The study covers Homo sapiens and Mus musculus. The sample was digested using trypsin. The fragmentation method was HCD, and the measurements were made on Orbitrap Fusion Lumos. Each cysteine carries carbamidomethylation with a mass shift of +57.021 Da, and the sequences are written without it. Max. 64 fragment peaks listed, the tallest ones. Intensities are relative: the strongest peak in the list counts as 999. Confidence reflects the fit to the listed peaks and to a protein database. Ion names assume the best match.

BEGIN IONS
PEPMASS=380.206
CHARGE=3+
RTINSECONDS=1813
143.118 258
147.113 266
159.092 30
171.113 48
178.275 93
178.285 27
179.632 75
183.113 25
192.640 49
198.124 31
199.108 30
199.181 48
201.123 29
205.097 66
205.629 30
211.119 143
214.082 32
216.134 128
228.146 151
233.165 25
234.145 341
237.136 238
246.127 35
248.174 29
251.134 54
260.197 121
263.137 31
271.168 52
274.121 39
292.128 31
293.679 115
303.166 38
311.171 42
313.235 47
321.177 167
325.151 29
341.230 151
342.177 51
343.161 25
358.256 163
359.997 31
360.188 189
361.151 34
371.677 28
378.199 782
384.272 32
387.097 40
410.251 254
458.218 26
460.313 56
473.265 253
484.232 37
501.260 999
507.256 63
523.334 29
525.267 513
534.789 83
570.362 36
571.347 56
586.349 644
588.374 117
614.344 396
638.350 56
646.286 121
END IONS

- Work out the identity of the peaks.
  y(1) = 147.113 | FG internal = 205.097 | b(2)-NH3 = 211.119 | y(2)-H2O = 216.134 | b(2) = 228.146 | y(2) = 234.145 | LC-CO internal = 246.127 | b(4)²⁺ = 251.134 | y(5)²⁺ = 263.137 | LC internal = 274.121 | FGS internal = 292.128 | y(3)-H2O = 303.166 | a(3) = 313.235 | y(3) = 321.177 | b(3) = 341.230 | y(4)-H2O = 360.188 | y(4) = 378.199 | a(4) = 473.265 | b(4)-NH3 = 484.232 | b(4) = 501.260 | y(5)-H2O = 507.256 | y(5) = 525.267 | a(5) = 586.349 | b(5) = 614.344 | y(6) = 638.350

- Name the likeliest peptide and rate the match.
  ARLCLFGSSK
Probability correct: 99%